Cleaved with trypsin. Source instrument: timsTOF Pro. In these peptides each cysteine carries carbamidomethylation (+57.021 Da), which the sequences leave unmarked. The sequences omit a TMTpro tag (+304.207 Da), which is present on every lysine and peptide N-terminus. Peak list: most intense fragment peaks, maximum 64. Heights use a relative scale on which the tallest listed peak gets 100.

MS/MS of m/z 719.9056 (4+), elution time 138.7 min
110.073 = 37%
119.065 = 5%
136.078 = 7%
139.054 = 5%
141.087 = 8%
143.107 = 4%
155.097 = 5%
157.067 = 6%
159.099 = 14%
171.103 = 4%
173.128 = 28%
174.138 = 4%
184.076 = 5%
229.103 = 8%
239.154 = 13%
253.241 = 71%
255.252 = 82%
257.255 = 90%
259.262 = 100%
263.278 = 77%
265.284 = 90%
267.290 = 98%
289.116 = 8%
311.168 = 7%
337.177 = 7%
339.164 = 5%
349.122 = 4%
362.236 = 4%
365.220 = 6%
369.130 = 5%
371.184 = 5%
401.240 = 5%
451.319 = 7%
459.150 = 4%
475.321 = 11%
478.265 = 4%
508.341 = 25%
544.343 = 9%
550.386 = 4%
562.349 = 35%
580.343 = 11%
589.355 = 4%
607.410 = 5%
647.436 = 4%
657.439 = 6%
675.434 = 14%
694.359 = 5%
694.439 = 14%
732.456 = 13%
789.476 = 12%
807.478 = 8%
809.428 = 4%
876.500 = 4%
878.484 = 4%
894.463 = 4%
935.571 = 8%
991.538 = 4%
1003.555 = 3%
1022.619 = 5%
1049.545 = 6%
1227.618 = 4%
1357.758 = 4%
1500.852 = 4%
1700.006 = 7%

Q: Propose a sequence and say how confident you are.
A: GLSLGGSDGGASILDLHSGALSVGK, very high, 99%

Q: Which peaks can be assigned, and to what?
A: 110.073 imm. H, 562.349 b3, 508.341 y2, 694.439 y4, 675.434 b4, 732.456 b5, 789.476 b6, 475.321 b2, 580.343 y9^2, 544.343 b3-H2O, 935.571 y7, 807.478 y13^2, 451.319 y1, 1022.619 y8, 607.410 y3, 362.236 b1, 876.500 b7, 647.436 a4, 991.538 b8, 1500.852 y12

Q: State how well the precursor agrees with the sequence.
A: Compared with the calculated m/z (719.9048), the error amounts to +1.1 ppm.

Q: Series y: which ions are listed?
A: y1, y2, y3, y4, y7, y8, y9, y12 and y13.

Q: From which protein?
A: 2-oxoglutarate and iron-dependent oxygenase domain-containing protein 3 isoform X1 (Ogfod3, A0A9J7GA71), residues 128 to 152 (not unique: other genes encoding it, 1).

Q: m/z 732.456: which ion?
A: At m/z 732.456 the ion is b5, which denotes the first 5 residues (GLSLG), charge 1+.